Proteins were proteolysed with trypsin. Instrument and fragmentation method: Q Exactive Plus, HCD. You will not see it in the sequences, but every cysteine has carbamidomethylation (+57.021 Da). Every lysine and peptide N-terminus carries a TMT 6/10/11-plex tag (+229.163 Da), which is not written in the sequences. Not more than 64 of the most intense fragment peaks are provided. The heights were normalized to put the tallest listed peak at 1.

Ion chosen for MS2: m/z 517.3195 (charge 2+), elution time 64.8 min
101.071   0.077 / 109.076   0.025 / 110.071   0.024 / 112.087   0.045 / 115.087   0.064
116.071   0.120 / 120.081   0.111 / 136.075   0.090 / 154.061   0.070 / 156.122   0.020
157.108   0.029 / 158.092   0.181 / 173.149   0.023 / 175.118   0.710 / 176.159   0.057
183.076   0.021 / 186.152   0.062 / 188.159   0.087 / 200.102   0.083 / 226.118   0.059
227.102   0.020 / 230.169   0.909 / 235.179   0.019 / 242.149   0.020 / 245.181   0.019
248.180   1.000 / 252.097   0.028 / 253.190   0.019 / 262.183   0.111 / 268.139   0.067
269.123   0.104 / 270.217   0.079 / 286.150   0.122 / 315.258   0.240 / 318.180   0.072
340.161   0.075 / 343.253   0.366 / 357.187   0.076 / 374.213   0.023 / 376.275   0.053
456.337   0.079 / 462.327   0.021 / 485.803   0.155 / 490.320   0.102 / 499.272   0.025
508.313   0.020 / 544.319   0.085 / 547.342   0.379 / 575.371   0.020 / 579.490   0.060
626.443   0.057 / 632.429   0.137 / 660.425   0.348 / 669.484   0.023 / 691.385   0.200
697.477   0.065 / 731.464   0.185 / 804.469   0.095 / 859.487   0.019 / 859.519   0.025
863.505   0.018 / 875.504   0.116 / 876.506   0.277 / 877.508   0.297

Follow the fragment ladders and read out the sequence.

The precursor at m/z 517.3195 with charge 2+ has a neutral mass of 1032.624 Da.

y ladder as read from the C-terminus, with water plus a proton (19.018) as the base:
y1 175.118: +156.100 = R
y3 374.213: +199.095 = maybe A + Q; order not shown
y5 544.319: +170.106 = maybe A + V, or G + L/I; order not shown
y6 691.385: +147.066 = F
From: last y ion; to: whole peptide (MH+); difference: 342.25 = L/I with the terminal +229.16

b ladder as read from the N-terminus, with a proton (1.007) as the base:
b1 343.253: +342.246 = L/I with the terminal +229.16
b2 490.320: +147.067 = F
b3 547.342: +57.022 = G
b4 660.425: +113.083 = L/I
b5 731.464: +71.039 = A
b6 859.519: +128.055 = Q
Final b -> MH+ less water: 156.10 = R

Result: LFGLAQR, 1032.628 Da (calculated). The steps do not tell L from I, so the letters chosen there are not shown by the ladders.

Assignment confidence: firm, 98%
Identified fragments: 175.118: y1, 374.213: y3, 544.319: y5, 691.385: y6, 343.253: b1, 490.320: b2, 547.342: b3, 660.425: b4, 731.464: b5, 859.519: b6, 157.108: y1-18, 158.092: y1-17, 286.150: y2-17, 357.187: y3-17, 315.258: a1, 462.327: a2, 632.429: a4, 508.313: prec-18^2, 242.149: internal GLA, 318.180: internal FGL, 101.071: immonium Q, 112.087: immonium R-17, 120.081: immonium F, 230.169: cleaved tag